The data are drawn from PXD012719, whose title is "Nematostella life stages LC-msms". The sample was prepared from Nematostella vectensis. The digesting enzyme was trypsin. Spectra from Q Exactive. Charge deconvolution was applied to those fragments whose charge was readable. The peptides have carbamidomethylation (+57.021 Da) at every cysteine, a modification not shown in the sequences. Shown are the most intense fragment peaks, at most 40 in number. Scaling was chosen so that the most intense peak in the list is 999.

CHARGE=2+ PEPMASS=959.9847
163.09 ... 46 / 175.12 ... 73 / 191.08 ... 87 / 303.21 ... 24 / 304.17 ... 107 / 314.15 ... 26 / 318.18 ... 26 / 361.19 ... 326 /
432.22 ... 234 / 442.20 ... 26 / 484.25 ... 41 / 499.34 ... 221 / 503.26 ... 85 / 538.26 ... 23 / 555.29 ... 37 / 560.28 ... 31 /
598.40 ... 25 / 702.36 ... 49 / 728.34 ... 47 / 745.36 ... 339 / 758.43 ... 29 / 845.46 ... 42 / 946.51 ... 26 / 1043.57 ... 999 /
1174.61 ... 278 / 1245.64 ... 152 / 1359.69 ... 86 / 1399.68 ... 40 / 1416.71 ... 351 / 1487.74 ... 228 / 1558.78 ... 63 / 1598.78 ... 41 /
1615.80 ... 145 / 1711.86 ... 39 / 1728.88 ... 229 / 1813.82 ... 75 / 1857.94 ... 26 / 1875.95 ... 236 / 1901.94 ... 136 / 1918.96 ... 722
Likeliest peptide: (carb)-FLGAAGNAMPTSCVPVKR
Probability: 85%
Modified residues: carbamylation on the N-terminus; Formula: C82H135N25O24S2; Monoisotopic mass: 1917.9553 Da; Precursor error: -0.2 ppm; Neutral mass: 1917.955 Da; Residues the ladder does not order: P15-V16
Marked peaks: 163.09: a1; 175.12: y1; 191.08: b1; 303.21: y2; 304.17: b2; 314.15: int. AAGN; 361.19: b3; 432.22: b4; 499.34: y4; 503.26: b5; 560.28: b6; 598.40: y5; 728.34: b8-NH3; 745.36: b8; 758.43: y6; 845.46: y7; 946.51: y8; 1043.57: y9; 1174.61: y10; 1245.64: y11; 1359.69: y12; 1399.68: y13-NH3; 1416.71: y13; 1487.74: y14; 1558.78: y15; 1598.78: y16-NH3; 1615.80: y16; 1711.86: y17-NH3; 1728.88: y17; 1918.96: precursor